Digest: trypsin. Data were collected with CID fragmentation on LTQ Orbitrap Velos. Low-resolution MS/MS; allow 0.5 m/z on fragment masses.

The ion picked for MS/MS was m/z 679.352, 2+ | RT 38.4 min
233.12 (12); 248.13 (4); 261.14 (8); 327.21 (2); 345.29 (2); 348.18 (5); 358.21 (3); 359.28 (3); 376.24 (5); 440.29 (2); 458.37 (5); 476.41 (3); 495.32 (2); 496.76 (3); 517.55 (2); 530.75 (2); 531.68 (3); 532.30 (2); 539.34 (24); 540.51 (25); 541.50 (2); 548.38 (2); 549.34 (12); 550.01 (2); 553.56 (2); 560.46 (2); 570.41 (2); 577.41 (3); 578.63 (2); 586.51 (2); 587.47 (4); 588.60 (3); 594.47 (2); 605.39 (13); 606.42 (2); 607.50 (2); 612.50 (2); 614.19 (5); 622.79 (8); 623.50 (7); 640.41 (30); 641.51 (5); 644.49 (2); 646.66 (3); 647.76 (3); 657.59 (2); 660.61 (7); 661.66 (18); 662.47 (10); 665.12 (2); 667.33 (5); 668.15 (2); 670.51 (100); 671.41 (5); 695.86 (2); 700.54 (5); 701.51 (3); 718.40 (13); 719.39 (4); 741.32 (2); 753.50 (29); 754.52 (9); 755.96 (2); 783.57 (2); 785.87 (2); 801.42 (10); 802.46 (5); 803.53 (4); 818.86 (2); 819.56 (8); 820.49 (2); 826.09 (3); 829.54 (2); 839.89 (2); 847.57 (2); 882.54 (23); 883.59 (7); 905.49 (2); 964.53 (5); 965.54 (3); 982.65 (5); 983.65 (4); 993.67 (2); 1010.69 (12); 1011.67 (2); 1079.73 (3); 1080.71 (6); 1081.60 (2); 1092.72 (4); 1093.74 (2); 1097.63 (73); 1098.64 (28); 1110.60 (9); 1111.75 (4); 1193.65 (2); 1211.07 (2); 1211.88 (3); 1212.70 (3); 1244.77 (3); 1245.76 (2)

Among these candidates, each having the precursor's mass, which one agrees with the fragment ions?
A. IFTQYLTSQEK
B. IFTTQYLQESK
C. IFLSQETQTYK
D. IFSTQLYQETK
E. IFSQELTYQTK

Option E.

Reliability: near certain
What each peak is:
| m/z | ion |
|---|---|
| 233.12 | a2 |
| 248.13 | y2 |
| 261.14 | b2 |
| 348.18 | b3 |
| 358.21 | y3-H2O |
| 376.24 | y3 |
| 458.37 | b4-H2O |
| 476.41 | b4 |
| 539.34 | y4 |
| 540.51 | y9-H2O^2 |
| 549.34 | y9^2 |
| 577.41 | a5 |
| 605.39 | b5 |
| 606.42 | b5 M+1 |
| 640.41 | y5 |
| 641.51 | y5 M+1 |
| 670.51 | p-H2O^2 |
| 700.54 | b6-H2O |
| 718.40 | b6 |
| 719.39 | b6 M+1 |
| 753.50 | y6 |
| 754.52 | y6 M+1 |
| 801.42 | b7-H2O |
| 819.56 | b7 |
| 820.49 | b7 M+1 |
| 882.54 | y7 |
| 883.59 | y7 M+1 |
| 964.53 | b8-H2O |
| 982.65 | b8 |
| 983.65 | b8 M+1 |
| 1010.69 | y8 |
| 1011.67 | y8 M+1 |
| 1097.63 | y9 |
| 1098.64 | y9 M+1 |
| 1110.60 | b9 |
| 1111.75 | b9 M+1 |
| 1244.77 | y10 |
| 1245.76 | y10 M+1 |